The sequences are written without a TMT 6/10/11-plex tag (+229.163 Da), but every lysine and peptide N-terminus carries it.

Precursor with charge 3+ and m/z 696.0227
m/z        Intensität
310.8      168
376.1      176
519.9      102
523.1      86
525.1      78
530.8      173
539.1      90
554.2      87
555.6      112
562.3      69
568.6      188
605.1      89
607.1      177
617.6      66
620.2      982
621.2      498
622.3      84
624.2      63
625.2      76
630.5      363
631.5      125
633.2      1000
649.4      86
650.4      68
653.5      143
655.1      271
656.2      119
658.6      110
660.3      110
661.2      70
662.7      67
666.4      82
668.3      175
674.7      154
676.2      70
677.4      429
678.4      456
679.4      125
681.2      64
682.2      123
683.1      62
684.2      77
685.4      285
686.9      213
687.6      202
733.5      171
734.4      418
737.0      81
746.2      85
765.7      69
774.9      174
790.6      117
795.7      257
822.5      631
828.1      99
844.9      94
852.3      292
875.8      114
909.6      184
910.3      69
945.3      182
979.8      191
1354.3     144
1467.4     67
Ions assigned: 376.1 [y1 +K]; 523.1 [y2 +F]; 620.2 [y3 +P]; 310.8 [y3++]; 525.1 [y7++]; 655.1 [b3 +YDF]; 519.9 [b7++]; 555.6 [b8++ +A]; 677.4 [b10++ +ED]; 668.3 [b10-H2O++ or y10++]; 733.5 [b11++ or y4]; 621.2 [y3 isotope]; 656.2 [b3 isotope]
Peptide candidates:
1) YDFPGNDAEDLPFK [near certain, 99%]
Modifications: only the fixed ones | Molecular formula: C91[13C]8H142N18[15N]2O29 | Error: +0.1 ppm | Explained intensity: 28% | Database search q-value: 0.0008 | Protein's organism: Homo sapiens | Precursor neutral mass: 2085.046 Da

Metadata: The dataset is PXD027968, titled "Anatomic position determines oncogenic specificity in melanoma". Species sampled: Homo sapiens. The digesting enzyme was trypsin. How were the spectra acquired? On Orbitrap Fusion Lumos, using CID. The fragment scans are low resolution (about ±0.5 m/z).